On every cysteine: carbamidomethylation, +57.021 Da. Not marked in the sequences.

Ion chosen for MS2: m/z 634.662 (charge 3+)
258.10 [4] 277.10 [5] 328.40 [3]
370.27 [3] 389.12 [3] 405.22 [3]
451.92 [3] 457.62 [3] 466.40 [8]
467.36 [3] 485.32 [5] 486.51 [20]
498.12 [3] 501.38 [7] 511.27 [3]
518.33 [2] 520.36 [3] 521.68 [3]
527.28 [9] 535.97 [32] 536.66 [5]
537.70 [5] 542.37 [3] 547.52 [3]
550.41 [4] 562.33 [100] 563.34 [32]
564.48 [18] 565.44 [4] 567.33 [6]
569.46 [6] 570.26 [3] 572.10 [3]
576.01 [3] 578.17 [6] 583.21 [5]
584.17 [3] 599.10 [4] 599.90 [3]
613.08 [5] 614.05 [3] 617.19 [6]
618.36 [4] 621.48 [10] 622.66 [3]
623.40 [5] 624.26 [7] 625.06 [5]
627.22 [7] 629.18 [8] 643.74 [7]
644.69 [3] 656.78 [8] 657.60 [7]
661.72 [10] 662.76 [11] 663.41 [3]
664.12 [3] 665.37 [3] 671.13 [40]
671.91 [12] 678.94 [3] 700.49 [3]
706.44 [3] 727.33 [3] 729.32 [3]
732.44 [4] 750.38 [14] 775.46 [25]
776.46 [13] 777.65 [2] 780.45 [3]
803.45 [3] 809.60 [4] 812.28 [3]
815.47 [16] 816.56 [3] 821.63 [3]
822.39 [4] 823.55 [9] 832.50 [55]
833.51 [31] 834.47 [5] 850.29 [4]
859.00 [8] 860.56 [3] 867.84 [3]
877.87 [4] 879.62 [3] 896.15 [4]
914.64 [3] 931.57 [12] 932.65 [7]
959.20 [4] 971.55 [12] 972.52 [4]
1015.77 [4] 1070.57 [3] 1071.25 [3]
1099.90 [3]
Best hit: WASRPEMLVGNVPNFGK
Reliability: 0.99
Modified residues: none
Elemental formula: C86H132N24O23S
Calculated mass: 1900.9618 Da
Bond coverage: 8 of 16
Measured neutral mass: 1900.964 Da
Order not shown by the fragments: W1-A2, S3-R4, P5-E6, M7-L8, P13-K17
Explained peaks: 562.33 [y5] | 775.46 [y7 +NV] | 832.50 [y8 +G] | 931.57 [y9 +V] | 258.10 [b2 +WA] | 501.38 [b4 +SR] | 727.33 [b6 +PE] | 971.55 [b8 +ML] | 486.51 [b8²⁺] | 1070.57 [b9 +V] | 535.97 [b9²⁺] | 621.48 [b11²⁺ +GN] | 671.13 [b12²⁺ +V] | 815.47 [y8-NH3] | 563.34 [y5 iso1] | 816.56 [y8-NH3 iso1] | 833.51 [y8 iso1] | 932.65 [y9 iso1] | 972.52 [b8 iso1]

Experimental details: Sample source (organism): Cutibacterium granulosum DSM 20700. Peptides were generated by digestion with trypsin. Instrument: Orbitrap Fusion Lumos, CID. Expect fragment mass errors of up to 0.5 m/z.